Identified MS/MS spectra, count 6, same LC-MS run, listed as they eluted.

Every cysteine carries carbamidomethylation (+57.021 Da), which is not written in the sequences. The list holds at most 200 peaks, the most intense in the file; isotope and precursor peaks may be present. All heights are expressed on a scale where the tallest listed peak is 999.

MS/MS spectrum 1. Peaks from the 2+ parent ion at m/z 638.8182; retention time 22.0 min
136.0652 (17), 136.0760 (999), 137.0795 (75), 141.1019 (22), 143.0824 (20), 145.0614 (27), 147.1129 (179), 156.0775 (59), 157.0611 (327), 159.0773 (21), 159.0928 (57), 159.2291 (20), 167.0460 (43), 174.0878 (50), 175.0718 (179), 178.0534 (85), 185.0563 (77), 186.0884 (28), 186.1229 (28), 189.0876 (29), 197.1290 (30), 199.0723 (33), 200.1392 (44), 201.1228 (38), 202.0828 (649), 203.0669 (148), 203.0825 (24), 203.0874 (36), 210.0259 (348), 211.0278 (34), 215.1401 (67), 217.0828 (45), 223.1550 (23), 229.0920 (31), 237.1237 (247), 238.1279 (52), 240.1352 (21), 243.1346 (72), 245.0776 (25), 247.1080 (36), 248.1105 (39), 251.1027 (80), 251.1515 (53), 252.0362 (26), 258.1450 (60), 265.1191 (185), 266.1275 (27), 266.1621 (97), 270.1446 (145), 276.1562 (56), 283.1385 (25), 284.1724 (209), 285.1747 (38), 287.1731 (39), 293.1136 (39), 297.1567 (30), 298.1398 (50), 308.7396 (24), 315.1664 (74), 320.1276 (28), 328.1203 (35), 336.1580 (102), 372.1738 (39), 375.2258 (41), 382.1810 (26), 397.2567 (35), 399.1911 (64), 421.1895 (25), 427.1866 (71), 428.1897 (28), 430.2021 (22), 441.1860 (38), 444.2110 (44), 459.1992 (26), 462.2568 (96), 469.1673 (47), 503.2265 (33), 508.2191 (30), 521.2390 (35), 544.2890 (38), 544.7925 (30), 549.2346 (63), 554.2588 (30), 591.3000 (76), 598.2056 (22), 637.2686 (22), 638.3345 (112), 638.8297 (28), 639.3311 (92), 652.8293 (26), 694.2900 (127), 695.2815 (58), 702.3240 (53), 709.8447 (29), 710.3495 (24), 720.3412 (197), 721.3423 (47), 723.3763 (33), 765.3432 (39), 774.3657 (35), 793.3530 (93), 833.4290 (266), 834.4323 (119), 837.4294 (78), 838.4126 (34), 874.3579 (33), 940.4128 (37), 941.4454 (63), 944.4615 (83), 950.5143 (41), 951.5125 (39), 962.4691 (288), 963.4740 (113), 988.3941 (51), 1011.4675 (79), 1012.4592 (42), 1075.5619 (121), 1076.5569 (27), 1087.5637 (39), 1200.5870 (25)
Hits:
- SNIEIEESVEK (very strong, 99%)
Matched peaks:
mz,ion
147.11,y1
276.16,y2
375.23,y3
462.26,y4
591.30,y5
720.34,y6
833.43,y7
962.47,y8
1075.56,y9
202.08,b2
315.17,b3
444.21,b4
258.15,y2-H2O
702.32,y6-H2O
944.46,y8-H2O
185.06,b2-NH3
297.16,b3-H2O
298.14,b3-NH3
427.19,b4-NH3
174.09,a2
287.17,a3
203.09,b2 M+1
428.19,b4-NH3 M+1
721.34,y6 M+1
834.43,y7 M+1
963.47,y8 M+1
1076.56,y9 M+1

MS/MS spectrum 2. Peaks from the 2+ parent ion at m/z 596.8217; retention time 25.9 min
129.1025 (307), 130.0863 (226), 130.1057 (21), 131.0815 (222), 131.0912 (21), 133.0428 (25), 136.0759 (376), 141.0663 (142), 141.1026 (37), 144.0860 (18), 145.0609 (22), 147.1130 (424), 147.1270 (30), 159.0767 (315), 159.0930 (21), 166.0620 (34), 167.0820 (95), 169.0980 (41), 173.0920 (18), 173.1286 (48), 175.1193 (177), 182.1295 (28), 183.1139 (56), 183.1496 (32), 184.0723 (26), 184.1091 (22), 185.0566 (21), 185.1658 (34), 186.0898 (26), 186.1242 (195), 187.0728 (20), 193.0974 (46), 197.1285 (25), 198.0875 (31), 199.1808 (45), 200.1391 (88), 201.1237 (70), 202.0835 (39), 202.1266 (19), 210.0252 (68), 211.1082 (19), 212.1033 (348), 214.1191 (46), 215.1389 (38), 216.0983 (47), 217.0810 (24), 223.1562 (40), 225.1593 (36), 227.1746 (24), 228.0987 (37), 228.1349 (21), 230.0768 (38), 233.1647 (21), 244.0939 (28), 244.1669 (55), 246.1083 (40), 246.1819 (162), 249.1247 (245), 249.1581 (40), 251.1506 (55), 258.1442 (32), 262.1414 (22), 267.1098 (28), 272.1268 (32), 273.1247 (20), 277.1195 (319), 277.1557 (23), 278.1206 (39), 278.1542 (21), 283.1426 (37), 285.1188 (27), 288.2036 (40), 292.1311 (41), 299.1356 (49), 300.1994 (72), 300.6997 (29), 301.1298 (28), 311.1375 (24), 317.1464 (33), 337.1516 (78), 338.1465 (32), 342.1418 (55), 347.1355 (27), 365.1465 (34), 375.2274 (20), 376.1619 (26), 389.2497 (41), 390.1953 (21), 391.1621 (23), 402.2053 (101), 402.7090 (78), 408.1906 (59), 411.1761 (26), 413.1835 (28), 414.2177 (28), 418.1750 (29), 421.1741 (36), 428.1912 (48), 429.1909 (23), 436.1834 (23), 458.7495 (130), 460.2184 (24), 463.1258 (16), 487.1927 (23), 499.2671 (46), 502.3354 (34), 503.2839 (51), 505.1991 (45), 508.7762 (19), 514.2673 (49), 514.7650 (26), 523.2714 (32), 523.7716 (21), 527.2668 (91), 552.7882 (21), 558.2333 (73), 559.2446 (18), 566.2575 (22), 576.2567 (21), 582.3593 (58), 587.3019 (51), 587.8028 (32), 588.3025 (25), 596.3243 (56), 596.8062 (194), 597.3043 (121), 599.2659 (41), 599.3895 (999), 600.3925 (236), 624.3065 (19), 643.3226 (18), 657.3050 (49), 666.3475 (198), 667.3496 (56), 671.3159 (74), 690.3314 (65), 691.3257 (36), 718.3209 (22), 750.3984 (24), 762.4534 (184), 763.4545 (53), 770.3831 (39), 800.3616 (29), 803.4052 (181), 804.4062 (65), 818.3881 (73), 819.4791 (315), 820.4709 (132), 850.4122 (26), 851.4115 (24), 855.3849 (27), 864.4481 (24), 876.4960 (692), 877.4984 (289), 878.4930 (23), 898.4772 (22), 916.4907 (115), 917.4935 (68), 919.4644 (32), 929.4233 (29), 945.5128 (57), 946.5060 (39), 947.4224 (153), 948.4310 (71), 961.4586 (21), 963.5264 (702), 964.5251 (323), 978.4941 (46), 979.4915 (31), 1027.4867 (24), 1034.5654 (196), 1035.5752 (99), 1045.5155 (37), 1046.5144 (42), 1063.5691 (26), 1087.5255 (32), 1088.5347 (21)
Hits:
- ASASGGYPLTLR (very strong, 99%)
Matched peaks:
mz,ion
175.12,y1
288.20,y2
389.25,y3
502.34,y4
599.39,y5
762.45,y6
819.48,y7
876.50,y8
963.53,y9
1034.57,y10
159.08,b2
317.15,b4
582.36,y5-NH3
945.51,y9-H2O
508.78,y10-H2O++
552.79,y11-NH3++
141.07,b2-H2O
212.10,b3-H2O
299.14,b4-H2O
413.18,b6-H2O
131.08,a2
145.06,internal SG
184.07,internal SGG-H2O
197.13,internal LT-H2O
198.09,internal ASG-H2O
202.08,internal SGG
215.14,internal LT
216.10,internal ASG
228.10,internal SAS-H2O
246.11,internal SAS
365.15,internal SGGY
136.08,imm(Y)
600.39,y5 M+1
763.45,y6 M+1
877.50,y8 M+1
964.53,y9 M+1
1035.58,y10 M+1

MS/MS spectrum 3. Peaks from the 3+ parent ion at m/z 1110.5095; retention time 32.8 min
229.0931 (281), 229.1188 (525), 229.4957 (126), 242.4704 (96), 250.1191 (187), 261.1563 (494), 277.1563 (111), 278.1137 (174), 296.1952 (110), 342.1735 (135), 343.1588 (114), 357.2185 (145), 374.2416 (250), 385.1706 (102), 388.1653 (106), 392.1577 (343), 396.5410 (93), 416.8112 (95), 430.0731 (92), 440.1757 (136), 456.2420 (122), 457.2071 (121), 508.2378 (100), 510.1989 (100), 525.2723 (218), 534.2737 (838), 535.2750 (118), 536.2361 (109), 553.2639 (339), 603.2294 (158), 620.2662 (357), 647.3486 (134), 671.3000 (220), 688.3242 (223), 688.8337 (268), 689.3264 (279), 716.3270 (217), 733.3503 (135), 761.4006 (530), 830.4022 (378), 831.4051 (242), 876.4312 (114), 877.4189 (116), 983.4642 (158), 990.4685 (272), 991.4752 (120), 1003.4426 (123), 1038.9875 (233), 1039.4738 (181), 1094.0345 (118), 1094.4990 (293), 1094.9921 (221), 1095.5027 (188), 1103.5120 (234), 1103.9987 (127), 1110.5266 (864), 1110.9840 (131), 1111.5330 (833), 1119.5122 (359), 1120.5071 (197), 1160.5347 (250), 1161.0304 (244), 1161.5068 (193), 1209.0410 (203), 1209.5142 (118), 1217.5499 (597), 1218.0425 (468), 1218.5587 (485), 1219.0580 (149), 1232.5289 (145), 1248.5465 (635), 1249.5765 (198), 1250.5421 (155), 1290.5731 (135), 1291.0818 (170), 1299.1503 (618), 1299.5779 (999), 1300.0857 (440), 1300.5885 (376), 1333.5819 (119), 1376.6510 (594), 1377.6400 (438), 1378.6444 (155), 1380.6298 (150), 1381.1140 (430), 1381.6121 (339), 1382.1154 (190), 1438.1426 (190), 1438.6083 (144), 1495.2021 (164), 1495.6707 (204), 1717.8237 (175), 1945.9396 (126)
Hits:
- IDINNYYNDQNMNDLIKEENDNICLNK (very strong, 99%)
Matched peaks:
mz,ion
261.16,y2
374.24,y3
534.27,y4
647.35,y5
761.40,y6
876.43,y7
990.47,y8
1119.51,y9
1248.55,y10
1376.65,y11
688.83,y11++
1717.82,y14
1038.99,y17++
1160.53,y19++
1217.55,y20++
1380.63,y22++
229.12,b2
456.24,b4
733.35,b6
357.22,y3-NH3
1945.94,y16-NH3
1094.03,y18-H2O++
1094.50,y18-NH3++
1209.04,y20-NH3++
1290.57,y21-NH3++
553.26,b5-NH3
716.33,b6-NH3
1161.51,b19-H2O++
1333.58,b22-NH3++
229.09,internal NN
250.12,internal NY-CO
278.11,internal NY
388.17,internal NIC
392.16,internal NNY
457.21,internal DINN
535.28,y4 M+1
991.48,y8 M+1
1094.99,y18-NH3++ M+1
1095.50,y18-NH3++ M+2
1120.51,y9 M+1
1161.03,y19++ M+1
1218.04,y20++ M+1
1291.08,y21-NH3++ M+1

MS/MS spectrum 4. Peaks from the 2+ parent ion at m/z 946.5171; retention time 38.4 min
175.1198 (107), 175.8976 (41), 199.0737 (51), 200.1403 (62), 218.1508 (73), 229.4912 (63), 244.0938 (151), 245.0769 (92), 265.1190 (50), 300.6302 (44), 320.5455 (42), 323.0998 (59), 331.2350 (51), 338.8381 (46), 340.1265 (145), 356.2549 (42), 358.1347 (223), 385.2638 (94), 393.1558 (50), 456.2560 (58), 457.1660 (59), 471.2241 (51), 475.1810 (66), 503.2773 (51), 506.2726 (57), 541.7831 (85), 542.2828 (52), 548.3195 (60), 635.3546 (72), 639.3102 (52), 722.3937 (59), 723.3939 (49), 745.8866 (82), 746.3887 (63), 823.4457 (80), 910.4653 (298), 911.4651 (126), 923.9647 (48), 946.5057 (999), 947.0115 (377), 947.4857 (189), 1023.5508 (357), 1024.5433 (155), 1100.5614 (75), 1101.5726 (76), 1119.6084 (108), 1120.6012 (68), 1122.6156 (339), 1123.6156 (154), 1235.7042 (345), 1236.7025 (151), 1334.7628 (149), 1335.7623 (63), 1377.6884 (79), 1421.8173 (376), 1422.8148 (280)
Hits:
- ENNISVLVLSTSSYPLR (very strong, 99%)
Matched peaks:
mz,ion
175.12,y1
385.26,y3
548.32,y4
635.35,y5
722.39,y6
823.45,y7
910.47,y8
1023.55,y9
1122.62,y10
1235.70,y11
1334.76,y12
1421.82,y13
244.09,b2
358.13,b3
471.22,b4
503.28,y9-H2O++
340.13,b3-H2O
639.31,b6-H2O
723.39,y6 M+1
911.47,y8 M+1
1123.62,y10 M+1
1236.70,y11 M+1
1335.76,y12 M+1
1422.81,y13 M+1

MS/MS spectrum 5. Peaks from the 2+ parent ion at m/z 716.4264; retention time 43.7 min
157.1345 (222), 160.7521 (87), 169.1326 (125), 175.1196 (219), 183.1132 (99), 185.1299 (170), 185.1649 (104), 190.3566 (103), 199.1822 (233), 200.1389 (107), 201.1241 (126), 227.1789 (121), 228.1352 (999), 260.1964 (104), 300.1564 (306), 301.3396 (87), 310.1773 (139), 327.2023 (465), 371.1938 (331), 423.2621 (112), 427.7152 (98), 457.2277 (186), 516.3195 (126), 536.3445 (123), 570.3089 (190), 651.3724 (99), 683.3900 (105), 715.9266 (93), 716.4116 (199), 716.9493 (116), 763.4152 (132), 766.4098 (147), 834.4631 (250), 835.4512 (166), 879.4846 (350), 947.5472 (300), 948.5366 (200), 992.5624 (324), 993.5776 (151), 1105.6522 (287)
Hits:
- INVLLLDDIIYK (very strong, 99%)
Matched peaks:
mz,ion
310.18,y2
423.26,y3
536.34,y4
651.37,y5
879.48,y7
992.56,y8
1105.65,y9
228.14,b2
327.20,b3
200.14,a2
457.23,internal LLDD

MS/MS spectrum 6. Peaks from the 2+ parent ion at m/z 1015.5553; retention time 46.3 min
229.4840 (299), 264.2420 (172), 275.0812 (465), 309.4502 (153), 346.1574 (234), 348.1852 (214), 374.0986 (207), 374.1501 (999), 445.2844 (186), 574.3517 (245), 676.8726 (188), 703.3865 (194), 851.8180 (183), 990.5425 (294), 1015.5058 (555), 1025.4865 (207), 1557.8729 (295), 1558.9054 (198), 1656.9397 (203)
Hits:
- CNVVLNNLISSIEIINSK (strong, 90%)
Matched peaks:
mz,ion
348.19,y3
574.35,y5
703.39,y6
990.54,y9
1557.87,y14
1656.94,y15
275.08,b2
374.15,b3
346.16,a3

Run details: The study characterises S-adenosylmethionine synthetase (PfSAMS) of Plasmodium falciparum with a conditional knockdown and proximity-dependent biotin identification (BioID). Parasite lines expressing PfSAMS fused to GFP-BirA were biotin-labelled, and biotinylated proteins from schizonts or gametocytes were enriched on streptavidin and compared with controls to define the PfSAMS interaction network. Experimental condition: organism: Plasmodium falciparum; strain: NF54; extract: streptavidin pull-down of biotinylated proteins; method: nanoLC-MS/MS Orbitrap Exploris 480 DDA positive mode. Cleaved with trypsin. These are HCD spectra.